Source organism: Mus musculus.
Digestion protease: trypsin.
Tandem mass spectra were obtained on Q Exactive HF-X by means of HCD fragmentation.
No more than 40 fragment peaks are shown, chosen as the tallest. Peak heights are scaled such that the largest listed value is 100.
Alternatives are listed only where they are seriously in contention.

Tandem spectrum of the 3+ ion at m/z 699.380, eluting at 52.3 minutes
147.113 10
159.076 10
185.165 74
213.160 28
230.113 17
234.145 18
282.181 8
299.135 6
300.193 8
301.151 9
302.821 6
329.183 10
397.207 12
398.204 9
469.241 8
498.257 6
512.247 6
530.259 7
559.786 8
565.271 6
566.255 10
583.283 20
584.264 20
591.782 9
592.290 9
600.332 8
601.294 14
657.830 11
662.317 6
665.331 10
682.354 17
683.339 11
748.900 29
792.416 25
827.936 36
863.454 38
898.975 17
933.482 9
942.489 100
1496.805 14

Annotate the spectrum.
147.11 [y1], 159.08 [internal-SA], 185.17 [a2], 213.16 [b2], 230.11 [internal-SAA], 234.15 [y2], 282.18 [b3-H2O], 300.19 [b3], 301.15 [internal-SAAA], 329.18 [internal-VSAA], 397.21 [y3], 498.26 [y4], 600.33 [b7], 748.90 [y13^2], 792.42 [y14^2], 827.94 [y15^2], 863.45 [y16^2], 898.98 [y17^2], 933.48 [y18-H2O^2], 942.49 [y18^2], 1496.81 [y13]

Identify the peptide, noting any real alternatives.
LVSAAASPSLIRETTTTYSK, probability 99%